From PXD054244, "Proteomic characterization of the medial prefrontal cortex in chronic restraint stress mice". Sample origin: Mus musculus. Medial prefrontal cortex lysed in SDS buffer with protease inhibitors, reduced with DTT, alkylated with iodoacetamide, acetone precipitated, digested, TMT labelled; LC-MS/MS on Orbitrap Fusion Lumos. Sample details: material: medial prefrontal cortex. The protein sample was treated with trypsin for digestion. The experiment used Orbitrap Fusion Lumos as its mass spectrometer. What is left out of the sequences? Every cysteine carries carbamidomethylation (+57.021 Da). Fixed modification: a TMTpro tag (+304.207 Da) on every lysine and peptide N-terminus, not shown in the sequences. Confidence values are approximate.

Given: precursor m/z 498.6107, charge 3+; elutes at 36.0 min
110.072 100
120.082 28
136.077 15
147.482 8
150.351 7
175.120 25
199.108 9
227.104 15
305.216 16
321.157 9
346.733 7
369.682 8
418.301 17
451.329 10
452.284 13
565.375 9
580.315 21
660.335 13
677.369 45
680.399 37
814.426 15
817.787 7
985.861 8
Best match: FLDHPEIYR, probability 0.99
Modified residues: only the fixed ones | Elemental formula: C64[13C]7H105N15[15N]2O18 | Calculated monoisotopic mass: 1492.7999 Da | Error: +6.9 ppm | Bond coverage: 6 of 8 | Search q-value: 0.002 | Observed mass: 1492.810 Da | Order taken from the database: E6-Y8
Fragment matches:
imm. H: 110.07
imm. F: 120.08
imm. Y: 136.08
y1: 175.12
internal-PE-CO: 199.11
internal-PE: 227.10
tag ion: 305.22
y2-NH3: 321.16
b1: 452.28
b2: 565.38
y4: 580.32
y5-NH3: 660.34
y5: 677.37
b3: 680.40
y6: 814.43